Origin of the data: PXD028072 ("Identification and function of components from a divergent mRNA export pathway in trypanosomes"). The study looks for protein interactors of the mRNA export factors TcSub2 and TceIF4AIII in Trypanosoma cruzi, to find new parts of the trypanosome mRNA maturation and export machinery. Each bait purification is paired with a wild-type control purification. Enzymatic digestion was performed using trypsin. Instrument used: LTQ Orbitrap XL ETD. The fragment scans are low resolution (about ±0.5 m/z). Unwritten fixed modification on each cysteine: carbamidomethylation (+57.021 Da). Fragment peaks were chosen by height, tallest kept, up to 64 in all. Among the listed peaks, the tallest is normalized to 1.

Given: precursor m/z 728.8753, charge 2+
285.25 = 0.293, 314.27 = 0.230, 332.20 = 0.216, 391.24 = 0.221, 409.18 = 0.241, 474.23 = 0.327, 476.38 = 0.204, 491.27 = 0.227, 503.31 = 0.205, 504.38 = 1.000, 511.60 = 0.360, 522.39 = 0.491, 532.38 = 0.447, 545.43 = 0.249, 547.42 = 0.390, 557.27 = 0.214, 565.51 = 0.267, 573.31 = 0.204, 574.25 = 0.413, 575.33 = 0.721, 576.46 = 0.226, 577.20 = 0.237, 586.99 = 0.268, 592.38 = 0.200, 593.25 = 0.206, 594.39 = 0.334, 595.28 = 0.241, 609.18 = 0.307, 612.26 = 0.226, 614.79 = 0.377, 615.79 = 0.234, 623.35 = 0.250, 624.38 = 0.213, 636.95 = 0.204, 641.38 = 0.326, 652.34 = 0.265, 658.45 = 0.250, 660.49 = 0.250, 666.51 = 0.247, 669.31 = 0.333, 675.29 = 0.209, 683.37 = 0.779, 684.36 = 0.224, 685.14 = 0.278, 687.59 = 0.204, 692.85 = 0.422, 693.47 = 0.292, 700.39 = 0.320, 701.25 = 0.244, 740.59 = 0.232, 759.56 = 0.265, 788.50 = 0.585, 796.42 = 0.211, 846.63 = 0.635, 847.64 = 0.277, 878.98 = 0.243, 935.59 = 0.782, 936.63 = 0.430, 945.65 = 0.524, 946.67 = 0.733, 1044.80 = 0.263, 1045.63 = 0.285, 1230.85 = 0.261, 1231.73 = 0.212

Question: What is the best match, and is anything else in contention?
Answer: [Gln->pyro-Glu]-QPLSIFAGQEIDR
Confidence: 0.99

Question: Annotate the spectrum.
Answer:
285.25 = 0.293 unassigned, 314.27 = 0.230 unassigned, 332.20 = 0.216 unassigned, 391.24 = 0.221 b4-H2O, 409.18 = 0.241 b4, 474.23 = 0.327 unassigned, 476.38 = 0.204 unassigned, 491.27 = 0.227 unassigned, 503.31 = 0.205 unassigned, 504.38 = 1.000 b5-H2O, 511.60 = 0.360 unassigned, 522.39 = 0.491 b5, 532.38 = 0.447 y4, 545.43 = 0.249 unassigned, 547.42 = 0.390 unassigned, 557.27 = 0.214 unassigned, 565.51 = 0.267 unassigned, 573.31 = 0.204 unassigned, 574.25 = 0.413 unassigned, 575.33 = 0.721 unassigned, 576.46 = 0.226 unassigned, 577.20 = 0.237 unassigned, 586.99 = 0.268 unassigned, 592.38 = 0.200 unassigned, 593.25 = 0.206 unassigned, 594.39 = 0.334 unassigned, 595.28 = 0.241 unassigned, 609.18 = 0.307 unassigned, 612.26 = 0.226 unassigned, 614.79 = 0.377 unassigned, 615.79 = 0.234 unassigned, 623.35 = 0.250 unassigned, 624.38 = 0.213 unassigned, 636.95 = 0.204 unassigned, 641.38 = 0.326 unassigned, 652.34 = 0.265 b6-NH3, 658.45 = 0.250 unassigned, 660.49 = 0.250 y5, 666.51 = 0.247 unassigned, 669.31 = 0.333 b6, 675.29 = 0.209 unassigned, 683.37 = 0.779 unassigned, 684.36 = 0.224 unassigned, 685.14 = 0.278 unassigned, 687.59 = 0.204 unassigned, 692.85 = 0.422 unassigned, 693.47 = 0.292 unassigned, 700.39 = 0.320 unassigned, 701.25 = 0.244 unassigned, 740.59 = 0.232 b7, 759.56 = 0.265 unassigned, 788.50 = 0.585 y7, 796.42 = 0.211 unassigned, 846.63 = 0.635 unassigned, 847.64 = 0.277 unassigned, 878.98 = 0.243 unassigned, 935.59 = 0.782 y8, 936.63 = 0.430 y8 iso1, 945.65 = 0.524 unassigned, 946.67 = 0.733 unassigned, 1044.80 = 0.263 unassigned, 1045.63 = 0.285 unassigned, 1230.85 = 0.261 unassigned, 1231.73 = 0.212 unassigned

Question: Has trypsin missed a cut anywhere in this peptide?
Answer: No missed cleavages.